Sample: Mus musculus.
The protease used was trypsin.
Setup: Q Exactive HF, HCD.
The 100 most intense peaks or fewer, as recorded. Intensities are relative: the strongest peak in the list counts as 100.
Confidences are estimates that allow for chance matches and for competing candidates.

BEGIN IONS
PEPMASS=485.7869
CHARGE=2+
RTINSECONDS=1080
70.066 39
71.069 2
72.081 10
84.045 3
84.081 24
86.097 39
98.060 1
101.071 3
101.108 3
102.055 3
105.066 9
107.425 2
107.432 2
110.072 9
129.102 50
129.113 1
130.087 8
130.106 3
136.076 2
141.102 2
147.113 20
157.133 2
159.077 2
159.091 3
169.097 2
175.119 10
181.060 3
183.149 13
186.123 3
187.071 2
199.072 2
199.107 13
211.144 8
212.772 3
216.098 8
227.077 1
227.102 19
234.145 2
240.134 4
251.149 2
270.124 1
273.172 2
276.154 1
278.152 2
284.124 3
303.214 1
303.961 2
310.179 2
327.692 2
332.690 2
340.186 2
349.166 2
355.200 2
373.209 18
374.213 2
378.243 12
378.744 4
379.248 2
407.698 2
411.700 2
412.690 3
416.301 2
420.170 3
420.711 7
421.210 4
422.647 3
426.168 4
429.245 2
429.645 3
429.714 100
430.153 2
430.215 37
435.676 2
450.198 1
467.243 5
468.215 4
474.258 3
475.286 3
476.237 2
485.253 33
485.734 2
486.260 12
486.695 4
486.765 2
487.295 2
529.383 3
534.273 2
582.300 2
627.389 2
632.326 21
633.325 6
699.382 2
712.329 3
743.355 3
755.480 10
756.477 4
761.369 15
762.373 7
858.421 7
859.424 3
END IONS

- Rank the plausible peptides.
  SQPELLRK
Match confidence: 98%
Close rivals: -

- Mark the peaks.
  70.066 -> imm. P, 71.069 -> imm. P 13C, 84.045 -> imm. E-H2O, 84.081 -> imm. K-NH3, 86.097 -> imm. L/I, 101.071 -> imm. Q, 101.108 -> imm. K, 102.055 -> imm. E, 129.102 -> y1-H2O+, 129.113 -> imm. R, 130.087 -> y1-NH3+, 130.106 -> y1-H2O+ 13C, 147.113 -> y1+, 199.072 -> b2-NH3+, 216.098 -> b2+, 303.214 -> y2+, 378.243 -> y6++, 378.744 -> y6++ 13C, 379.248 -> y6++ 13C2, 416.301 -> y3+, 529.383 -> y4+, 755.480 -> y6+, 756.477 -> y6+ 13C
Probable second peptide in the scan: LPEGTTPEK [z=2] - 211.144 -> b2+, 276.154 -> y2+, 340.186 -> b3+, 373.209 -> y3+, 474.258 -> y4+, 632.326 -> y6+, 761.369 -> y7+, 858.421 -> y8+